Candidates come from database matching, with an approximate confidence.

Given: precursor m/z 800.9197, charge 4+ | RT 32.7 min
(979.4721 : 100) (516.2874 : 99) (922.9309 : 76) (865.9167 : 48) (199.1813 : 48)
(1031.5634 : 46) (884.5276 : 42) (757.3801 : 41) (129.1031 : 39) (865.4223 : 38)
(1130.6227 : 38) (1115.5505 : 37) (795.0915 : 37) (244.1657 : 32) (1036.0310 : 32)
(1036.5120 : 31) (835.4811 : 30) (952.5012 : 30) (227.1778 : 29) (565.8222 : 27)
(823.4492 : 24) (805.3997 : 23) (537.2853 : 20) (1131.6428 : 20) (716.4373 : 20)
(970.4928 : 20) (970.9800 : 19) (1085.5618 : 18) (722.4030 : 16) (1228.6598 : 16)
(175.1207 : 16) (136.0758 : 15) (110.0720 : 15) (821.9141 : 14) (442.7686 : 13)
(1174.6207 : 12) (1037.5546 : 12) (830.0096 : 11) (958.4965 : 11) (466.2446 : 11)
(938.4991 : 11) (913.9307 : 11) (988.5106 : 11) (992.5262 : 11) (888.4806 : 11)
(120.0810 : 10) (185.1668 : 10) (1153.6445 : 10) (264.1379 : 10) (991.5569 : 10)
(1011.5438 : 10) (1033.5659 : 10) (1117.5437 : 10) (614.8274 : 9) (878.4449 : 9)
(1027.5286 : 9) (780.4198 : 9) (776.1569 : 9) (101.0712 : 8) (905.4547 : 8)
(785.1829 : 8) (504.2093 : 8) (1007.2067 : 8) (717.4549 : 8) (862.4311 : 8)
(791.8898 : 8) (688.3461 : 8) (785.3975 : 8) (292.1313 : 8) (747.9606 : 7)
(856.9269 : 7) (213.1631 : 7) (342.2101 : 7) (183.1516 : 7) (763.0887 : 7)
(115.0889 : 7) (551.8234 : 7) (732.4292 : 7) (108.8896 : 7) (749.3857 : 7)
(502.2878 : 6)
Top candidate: LIVKDFPAM(+15.99)VIIDSEGNNLYETGKAQYR (very strong, 99%)
Backbone bonds with an ion: 18 of 27; From protein: Fumarate hydratase (DEACI_0124, A0A8S0W1L4); Neutral mass: 3199.650 Da
Assigned peaks:
| m/z | ion |
|---|---|
| 101.0712 | imm. Q |
| 120.0810 | imm. F |
| 136.0758 | imm. Y |
| 175.1207 | y1 |
| 185.1668 | IV-CO internal |
| 199.1813 | a2 |
| 213.1631 | IV internal |
| 227.1778 | b2 |
| 264.1379 | QY-CO internal |
| 292.1313 | QY internal |
| 442.7686 | b8(2+) |
| 466.2446 | y3 |
| 516.2874 | b9(2+) |
| 537.2853 | y4 |
| 565.8222 | b10(2+) |
| 614.8274 | y10(2+) |
| 716.4373 | b6 |
| 722.4030 | y6 |
| 757.3801 | y13(2+) |
| 821.9141 | y14(2+) |
| 823.4492 | y7 |
| 865.4223 | y15(2+) |
| 865.9167 | y15(2+) isotope |
| 884.5276 | b8 |
| 913.9307 | y16-H2O(2+) |
| 922.9309 | y16(2+) |
| 952.5012 | y8 |
| 970.9800 | y17-NH3(2+) |
| 979.4721 | y17(2+) |
| 1031.5634 | b9 |
| 1036.0310 | y18(2+) |
| 1085.5618 | y19(2+) |
| 1115.5505 | y9 |
| 1130.6227 | b10 |
| 1228.6598 | y10 |

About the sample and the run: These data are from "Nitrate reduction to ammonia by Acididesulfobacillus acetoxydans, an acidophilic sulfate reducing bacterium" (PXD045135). Sample from Acididesulfobacillus acetoxydans. Conditions of this sample: strain: DSM 29876; material: cells; medium: anoxic basal medium with glycerol and yeast extract; time: mid-exponential phase; treatment: nitrate as electron acceptor (20 mM nitrate). The sample was digested using trypsin. Acquisition: HCD on Orbitrap Exploris 480.